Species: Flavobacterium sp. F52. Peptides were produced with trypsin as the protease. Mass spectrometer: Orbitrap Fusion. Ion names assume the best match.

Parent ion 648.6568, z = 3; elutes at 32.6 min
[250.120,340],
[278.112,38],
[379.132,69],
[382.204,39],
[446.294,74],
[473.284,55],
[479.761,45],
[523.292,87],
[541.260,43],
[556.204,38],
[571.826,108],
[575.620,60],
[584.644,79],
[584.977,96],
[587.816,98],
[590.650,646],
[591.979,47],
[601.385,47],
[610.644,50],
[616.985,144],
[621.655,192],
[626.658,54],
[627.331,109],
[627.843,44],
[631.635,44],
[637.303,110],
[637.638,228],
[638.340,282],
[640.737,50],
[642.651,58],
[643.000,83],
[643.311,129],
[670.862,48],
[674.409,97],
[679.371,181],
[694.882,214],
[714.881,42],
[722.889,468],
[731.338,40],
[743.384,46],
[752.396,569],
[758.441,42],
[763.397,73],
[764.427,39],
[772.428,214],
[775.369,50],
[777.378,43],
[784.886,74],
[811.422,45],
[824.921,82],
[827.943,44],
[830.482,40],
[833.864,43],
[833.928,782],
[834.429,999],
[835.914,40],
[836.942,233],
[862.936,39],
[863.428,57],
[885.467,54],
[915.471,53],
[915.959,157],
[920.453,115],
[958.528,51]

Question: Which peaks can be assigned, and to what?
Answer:
- 834.429: y(14)(2+) 13C
- 833.928: y(14)(2+)
- 752.396: y(13)(2+)
- 250.120: a(2)
- 638.340: y(11)(2+)
- 694.882: y(12)(2+)
- 587.816: y(10)(2+)
- 674.409: y(6)
- 523.292: y(9)(2+)
- 824.921: y(14)-H2O(2+)
- 446.294: y(4)
- 642.651: precursor-H2O(3+)
- 610.644: y(15)(3+)
- 743.384: y(13)-H2O(2+)
- 556.204: b(4)
- 278.112: b(2)

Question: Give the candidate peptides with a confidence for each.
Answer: NYYDLTEDQKIDVLSK (prob. 99%)